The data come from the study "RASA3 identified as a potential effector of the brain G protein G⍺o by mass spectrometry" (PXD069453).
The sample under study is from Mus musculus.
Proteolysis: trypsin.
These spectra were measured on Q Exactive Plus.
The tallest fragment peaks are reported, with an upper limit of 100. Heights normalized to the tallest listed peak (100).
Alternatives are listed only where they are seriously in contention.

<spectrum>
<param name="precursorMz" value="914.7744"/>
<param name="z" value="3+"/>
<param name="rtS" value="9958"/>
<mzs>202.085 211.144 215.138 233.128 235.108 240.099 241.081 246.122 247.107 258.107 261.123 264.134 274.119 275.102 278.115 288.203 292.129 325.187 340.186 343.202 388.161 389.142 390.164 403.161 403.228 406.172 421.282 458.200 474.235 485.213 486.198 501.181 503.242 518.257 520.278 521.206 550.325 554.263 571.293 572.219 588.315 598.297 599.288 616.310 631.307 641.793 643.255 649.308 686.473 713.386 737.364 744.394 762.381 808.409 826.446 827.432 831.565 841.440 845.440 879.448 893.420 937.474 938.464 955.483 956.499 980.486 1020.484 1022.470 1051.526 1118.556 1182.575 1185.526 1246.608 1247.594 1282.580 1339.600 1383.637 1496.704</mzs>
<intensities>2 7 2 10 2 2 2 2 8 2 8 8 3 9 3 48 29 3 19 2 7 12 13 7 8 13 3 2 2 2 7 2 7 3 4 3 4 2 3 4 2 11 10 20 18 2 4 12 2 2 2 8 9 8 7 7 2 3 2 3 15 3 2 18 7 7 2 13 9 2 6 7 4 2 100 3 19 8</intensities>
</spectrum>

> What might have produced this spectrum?
QYNPLPIEYQLTPYEMLMDDIR, 0.99

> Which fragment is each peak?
[(288.20, "y2"), (403.23, "y3"), (518.26, "y4"), (762.38, "y6"), (893.42, "y7"), (1022.47, "y8"), (1185.53, "y9"), (1282.58, "y10"), (641.79, "y10^2"), (1383.64, "y11"), (1496.70, "y12"), (292.13, "b2"), (406.17, "b3"), (616.31, "b5"), (826.45, "b7"), (955.48, "b8"), (1118.56, "b9"), (1246.61, "b10"), (274.12, "b2-H2O"), (275.10, "b2-NH3"), (388.16, "b3-H2O"), (389.14, "b3-NH3"), (485.21, "b4-H2O"), (486.20, "b4-NH3"), (598.30, "b5-H2O"), (599.29, "b5-NH3"), (937.47, "b8-H2O"), (938.46, "b8-NH3"), (264.13, "a2"), (588.32, "a5"), (211.14, "int(PL)"), (215.14, "int(LT)"), (233.13, "int(PY-CO)"), (261.12, "int(PY)"), (278.12, "int(YN)"), (325.19, "int(NPL)"), (340.19, "int(PIE)"), (390.16, "int(PYE)"), (421.28, "int(PLPI)"), (521.21, "int(PYEM)"), (550.33, "int(PLPIE)"), (631.31, "int(PIEYQ)"), (713.39, "int(PLPIEY)"), (744.39, "int(PIEYQL)")]

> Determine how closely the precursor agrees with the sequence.
The error is -2.4 ppm, given a calculated m/z of 914.7766.

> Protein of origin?
Protein spire homolog 1 (Spire1, Q52KF3), residues 135 to 156.

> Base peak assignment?
m/z 1282.580 is due to y10, that is, the last 10 residues (PYEMLMDDIR), charge 1+.

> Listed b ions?
b2, b3, b5, b7, b8, b9 and b10.